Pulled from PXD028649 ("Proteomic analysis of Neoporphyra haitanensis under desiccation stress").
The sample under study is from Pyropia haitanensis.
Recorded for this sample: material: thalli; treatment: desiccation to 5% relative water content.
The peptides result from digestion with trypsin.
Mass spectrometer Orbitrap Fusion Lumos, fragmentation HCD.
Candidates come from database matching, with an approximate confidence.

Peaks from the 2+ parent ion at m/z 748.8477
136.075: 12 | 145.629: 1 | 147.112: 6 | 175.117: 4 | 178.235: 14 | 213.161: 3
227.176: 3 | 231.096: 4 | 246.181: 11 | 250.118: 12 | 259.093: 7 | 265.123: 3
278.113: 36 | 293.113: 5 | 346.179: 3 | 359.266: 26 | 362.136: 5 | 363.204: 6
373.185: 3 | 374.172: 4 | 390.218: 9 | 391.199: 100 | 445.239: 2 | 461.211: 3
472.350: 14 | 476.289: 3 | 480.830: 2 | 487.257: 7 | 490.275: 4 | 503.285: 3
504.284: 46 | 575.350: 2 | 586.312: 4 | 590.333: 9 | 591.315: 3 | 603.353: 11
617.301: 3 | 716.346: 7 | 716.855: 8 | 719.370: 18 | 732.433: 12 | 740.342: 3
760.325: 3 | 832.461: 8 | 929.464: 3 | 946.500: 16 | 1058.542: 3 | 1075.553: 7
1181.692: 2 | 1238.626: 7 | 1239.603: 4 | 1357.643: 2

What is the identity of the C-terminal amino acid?
Arginine (R)

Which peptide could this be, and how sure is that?
EEYENIESISQR, probability 99%

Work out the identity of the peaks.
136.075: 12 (imm Y) | 145.629: 1 (?) | 147.112: 6 (?) | 175.117: 4 (y1) | 178.235: 14 (?) | 213.161: 3 (?)
227.176: 3 (?) | 231.096: 4 (a2) | 246.181: 11 (?) | 250.118: 12 (?) | 259.093: 7 (b2) | 265.123: 3 (?)
278.113: 36 (?) | 293.113: 5 (?) | 346.179: 3 (?) | 359.266: 26 (?) | 362.136: 5 (?) | 363.204: 6 (?)
373.185: 3 (y3-17) | 374.172: 4 (?) | 390.218: 9 (?) | 391.199: 100 (?) | 445.239: 2 (?) | 461.211: 3 (?)
472.350: 14 (?) | 476.289: 3 (?) | 480.830: 2 (?) | 487.257: 7 (?) | 490.275: 4 (?) | 503.285: 3 (y4)
504.284: 46 (?) | 575.350: 2 (?) | 586.312: 4 (?) | 590.333: 9 (y5) | 591.315: 3 (?) | 603.353: 11 (?)
617.301: 3 (?) | 716.346: 7 (?) | 716.855: 8 (?) | 719.370: 18 (y6) | 732.433: 12 (?) | 740.342: 3 (prec-17^2)
760.325: 3 (b6-18) | 832.461: 8 (y7) | 929.464: 3 (y8-17) | 946.500: 16 (y8) | 1058.542: 3 (?) | 1075.553: 7 (y9)
1181.692: 2 (?) | 1238.626: 7 (y10) | 1239.603: 4 (?) | 1357.643: 2 (?)

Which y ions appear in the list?
y1, y4, y5, y6, y7, y8, y9 and y10.

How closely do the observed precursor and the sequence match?
Referenced to the computed m/z of 748.8468, the error is +1.2 ppm.

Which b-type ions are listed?
b2.